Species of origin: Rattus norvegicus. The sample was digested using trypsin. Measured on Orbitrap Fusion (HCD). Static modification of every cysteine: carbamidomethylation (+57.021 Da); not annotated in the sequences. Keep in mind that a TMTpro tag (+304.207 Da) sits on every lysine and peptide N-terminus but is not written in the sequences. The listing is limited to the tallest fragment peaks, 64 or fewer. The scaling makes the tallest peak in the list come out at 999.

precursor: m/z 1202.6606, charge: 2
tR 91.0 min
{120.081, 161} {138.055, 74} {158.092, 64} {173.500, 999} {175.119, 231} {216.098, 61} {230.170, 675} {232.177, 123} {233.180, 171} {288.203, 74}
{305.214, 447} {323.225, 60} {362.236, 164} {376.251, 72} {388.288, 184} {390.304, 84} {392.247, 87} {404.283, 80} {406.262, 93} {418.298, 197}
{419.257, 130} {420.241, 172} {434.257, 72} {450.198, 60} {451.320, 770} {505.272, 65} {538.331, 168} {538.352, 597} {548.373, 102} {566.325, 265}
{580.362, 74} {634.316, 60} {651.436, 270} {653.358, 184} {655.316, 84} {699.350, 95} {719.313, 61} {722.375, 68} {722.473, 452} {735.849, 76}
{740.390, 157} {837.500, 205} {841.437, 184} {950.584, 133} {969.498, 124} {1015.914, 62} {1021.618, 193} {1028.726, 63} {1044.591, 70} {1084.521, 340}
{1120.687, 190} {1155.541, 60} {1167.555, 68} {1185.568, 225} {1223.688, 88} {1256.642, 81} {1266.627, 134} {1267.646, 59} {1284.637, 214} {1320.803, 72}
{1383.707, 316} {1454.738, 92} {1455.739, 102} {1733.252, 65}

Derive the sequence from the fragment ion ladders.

Given a precursor m/z of 1202.6606 and a charge of 2+, the neutral mass equals 2403.307 Da.

y series (read from the C-terminus; start 19.018, water plus a proton):
y1 451.320: +432.302 = K(+304.21)
y2 538.352: +87.032 = S
y3 651.436: +113.084 = L/I
y4 722.473: +71.037 = A
y5 837.500: +115.027 = D
y6 950.584: +113.084 = L/I
y7 1021.618: +71.034 = A
y8 1120.687: +99.069 = V
y10 1320.803: +200.116 = a gap consistent with L/I + S, or T + V
Delta (MH+ - last y): 1083.51 = a gap, not read here

b-ion ladder, read starting at the N-terminus, from a single proton (1.007):
b1 362.236: +361.229 = G with the terminal +304.21
b2 419.257: +57.021 = G
b3 566.325: +147.068 = F
b4 653.358: +87.033 = S
b5 740.390: +87.032 = S
b6 841.437: +101.047 = T
b7 969.498: +128.061 = Q
b8 1084.521: +115.023 = D
b9 1185.568: +101.047 = T
b10 1284.637: +99.069 = V
b11 1383.707: +99.070 = V
b12 1454.738: +71.031 = A

GGFSSTQDTVVALDALSK matches; calculated mass 2403.314 Da. Caveat: nothing in these steps tells L from I.

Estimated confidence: 99%
Annotation: immonium F at 120.081, whole tag at 305.214, b1 at 362.236, b2 at 419.257, y1 at 451.320, a3 at 538.331, y2 at 538.352, b3 at 566.325, y3 at 651.436, b4 at 653.358, b5-H2O at 722.375, y4 at 722.473, b5 at 740.390, y5 at 837.500, b6 at 841.437, y6 at 950.584, b7 at 969.498, y7 at 1021.618, b8 at 1084.521, y8 at 1120.687, b9-H2O at 1167.555, b9 at 1185.568, a10 at 1256.642, b10-H2O at 1266.627, b10 at 1284.637, y10 at 1320.803, b11 at 1383.707, b12 at 1454.738, b12 iso1 at 1455.739